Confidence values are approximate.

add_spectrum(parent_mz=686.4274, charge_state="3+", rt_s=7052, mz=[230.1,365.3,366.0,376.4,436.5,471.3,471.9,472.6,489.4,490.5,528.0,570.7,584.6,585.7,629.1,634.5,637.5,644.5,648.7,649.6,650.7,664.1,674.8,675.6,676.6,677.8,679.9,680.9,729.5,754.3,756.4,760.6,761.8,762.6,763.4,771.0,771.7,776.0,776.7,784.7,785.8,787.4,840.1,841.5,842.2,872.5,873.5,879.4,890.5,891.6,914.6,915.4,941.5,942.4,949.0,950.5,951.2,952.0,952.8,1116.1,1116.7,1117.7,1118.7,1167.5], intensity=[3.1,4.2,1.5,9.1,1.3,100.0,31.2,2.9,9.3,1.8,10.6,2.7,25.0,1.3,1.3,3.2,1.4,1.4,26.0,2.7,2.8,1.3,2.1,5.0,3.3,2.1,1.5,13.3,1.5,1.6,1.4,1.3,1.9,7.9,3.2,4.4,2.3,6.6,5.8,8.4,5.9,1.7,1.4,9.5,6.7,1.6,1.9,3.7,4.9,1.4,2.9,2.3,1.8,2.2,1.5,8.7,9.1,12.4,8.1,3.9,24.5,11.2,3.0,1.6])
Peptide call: (tmt)-AAK(tmt)PDLIQSWIK(tmt) - 99%
PTMs: a TMT 6/10/11-plex tag on the N-terminus, a TMT 6/10/11-plex tag on K3 and a TMT 6/10/11-plex tag on K12 | Calculated mass: 2056.2653 Da | Intensity explained: 64% | From protein: non-specific serine/threonine protein kinase (VRK1, A0A671XG79) | Organism: Sparus aurata | Neutral mass: 2056.260 Da | Residues whose order the peaks leave open: A2-K3, P4-D5
Fragment ions:
m/z 376.4: y1
m/z 489.4: y2
m/z 675.6: y3
m/z 762.6: y4
m/z 890.5: y5
m/z 1116.7: y7
m/z 879.4: y11^2
m/z 365.3: b3^2
m/z 528.0: b6^2
m/z 584.6: b7^2
m/z 648.7: b8^2
m/z 784.7: b10^2
m/z 841.5: b11^2
m/z 776.0: b10-H2O^2
m/z 471.3: b5^2 or y2-H2O
m/z 680.9: precursor-H2O^3
m/z 490.5: y2 isotope
m/z 763.4: y4 isotope
m/z 891.6: y5 isotope
m/z 1117.7: y7 isotope

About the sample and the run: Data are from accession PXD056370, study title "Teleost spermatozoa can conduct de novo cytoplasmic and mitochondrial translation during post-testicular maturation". Source organism: Sparus aurata. Protease: trypsin. Frag. method: CID. Fragments were measured at unit resolution, so match them within 0.5 m/z.